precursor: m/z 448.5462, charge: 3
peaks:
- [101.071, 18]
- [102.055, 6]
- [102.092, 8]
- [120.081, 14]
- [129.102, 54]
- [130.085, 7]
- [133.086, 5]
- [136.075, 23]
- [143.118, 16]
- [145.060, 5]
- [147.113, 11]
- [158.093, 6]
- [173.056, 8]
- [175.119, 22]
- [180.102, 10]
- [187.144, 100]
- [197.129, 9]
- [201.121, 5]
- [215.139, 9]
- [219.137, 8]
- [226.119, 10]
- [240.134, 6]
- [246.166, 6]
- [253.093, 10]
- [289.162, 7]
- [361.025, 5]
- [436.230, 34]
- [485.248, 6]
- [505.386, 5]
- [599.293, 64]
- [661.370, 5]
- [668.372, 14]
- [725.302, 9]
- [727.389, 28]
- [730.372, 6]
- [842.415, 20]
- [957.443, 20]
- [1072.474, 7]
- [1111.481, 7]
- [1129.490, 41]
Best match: TIGDDDKYFNR
Probability correct: 0.99
PTMs: none; Molecular formula: C58H86N16O21; Calculated monoisotopic mass: 1342.6153 Da; Bond coverage: 9 of 10; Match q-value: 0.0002; Protein: Gamma-tubulin complex component (LOC112291931, A0A2K1JIM5); Position in protein: 447-457; Observed mass: 1342.617 Da
Assigned peaks: 187.144 = a2; 599.293 = y4; 1129.490 = y9; 436.230 = y3; 727.389 = y5; 136.075 = Imm-Y; 175.119 = y1; 842.415 = y6; 957.443 = y7; 120.081 = Imm-F; 197.129 = b2-H2O; 215.139 = b2; 173.056 = int. GD; 289.162 = y2; 1111.481 = y9-H2O; 1072.474 = y8; 158.093 = y1-NH3; 145.060 = int. GD-CO

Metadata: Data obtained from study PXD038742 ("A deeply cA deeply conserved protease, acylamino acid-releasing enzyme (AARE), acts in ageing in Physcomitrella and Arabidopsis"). Sample conditions: organism: Physcomitrella patens. Digestion was done with trypsin. Source instrument: Q Exactive.